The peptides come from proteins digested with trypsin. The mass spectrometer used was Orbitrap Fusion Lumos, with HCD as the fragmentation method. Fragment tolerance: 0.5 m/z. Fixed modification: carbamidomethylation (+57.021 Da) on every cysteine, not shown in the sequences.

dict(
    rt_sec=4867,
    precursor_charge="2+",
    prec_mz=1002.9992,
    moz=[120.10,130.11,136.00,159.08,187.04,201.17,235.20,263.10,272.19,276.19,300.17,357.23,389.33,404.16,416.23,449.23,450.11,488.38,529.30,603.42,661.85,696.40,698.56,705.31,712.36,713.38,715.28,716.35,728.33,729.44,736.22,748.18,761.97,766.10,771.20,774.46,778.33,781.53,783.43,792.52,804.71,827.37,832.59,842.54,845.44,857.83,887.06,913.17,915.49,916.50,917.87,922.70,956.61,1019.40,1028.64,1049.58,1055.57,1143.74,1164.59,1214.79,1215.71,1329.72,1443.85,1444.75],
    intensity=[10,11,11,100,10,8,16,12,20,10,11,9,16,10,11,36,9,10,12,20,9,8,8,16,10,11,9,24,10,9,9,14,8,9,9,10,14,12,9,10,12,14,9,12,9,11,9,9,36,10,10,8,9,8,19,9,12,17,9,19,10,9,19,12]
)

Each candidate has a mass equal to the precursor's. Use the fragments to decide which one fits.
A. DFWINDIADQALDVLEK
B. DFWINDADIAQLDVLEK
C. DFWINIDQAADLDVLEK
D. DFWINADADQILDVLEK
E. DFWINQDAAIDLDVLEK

DFWINDADIAQLDVLEK, labeled B.

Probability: 0.99
What each peak is:
imm(W): 159.08
b3: 449.23
y8: 915.49
y6: 716.35
y5: 603.42
y9: 1028.64
y13: 1443.85
y11: 1214.79
y10: 1143.74
y3: 389.33
a2: 235.20
b2: 263.10
y13 M+1: 1444.75
y1-NH3: 130.11
y4: 488.38
b6-NH3: 774.46
y2: 276.19
imm(F): 120.10
y8 M+1: 916.50
y11 M+1: 1215.71
y12: 1329.72
b3 M+1: 450.11
b7-NH3: 845.44
y6-H2O: 698.56